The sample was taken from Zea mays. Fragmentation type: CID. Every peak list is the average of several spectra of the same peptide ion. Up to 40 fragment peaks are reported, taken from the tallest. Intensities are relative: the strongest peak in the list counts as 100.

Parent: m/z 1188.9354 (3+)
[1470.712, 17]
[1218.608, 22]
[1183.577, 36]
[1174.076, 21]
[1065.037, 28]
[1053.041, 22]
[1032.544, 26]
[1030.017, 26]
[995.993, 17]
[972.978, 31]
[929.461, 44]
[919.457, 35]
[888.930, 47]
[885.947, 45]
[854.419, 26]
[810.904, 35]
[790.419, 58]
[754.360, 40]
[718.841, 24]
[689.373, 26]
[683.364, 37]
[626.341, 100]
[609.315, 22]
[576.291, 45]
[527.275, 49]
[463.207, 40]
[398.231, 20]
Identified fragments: y4 = 463.207; y5 = 576.291; y6 = 689.373; y7 = 790.419; y8 = 919.457; y9 = 1032.544; y11 = 1218.608; y16²⁺ = 885.947; y17²⁺ = 929.461; y18²⁺ = 972.978; y20²⁺ = 1065.037; b4 = 398.231; b5 = 527.275; b6 = 626.341; b7 = 683.364; b6-NH3 = 609.315
Candidate: GNILEVGPENADQVALSSPVLNEGELETLLNDSK 0.90
Modifications: none
Elemental formula: C152H250N40O58
Calculated mass: 3563.7843 Da
Bond coverage: 15 of 33
Source protein: Ferredoxin-dependent glutamate synthase, chloroplastic (GLSF, P23225)
Protein positions: 627-660
Residues whose order the peaks leave open: G1-L4, P8-V14, A15-L16, P19-E23, G24-E25, N31-K34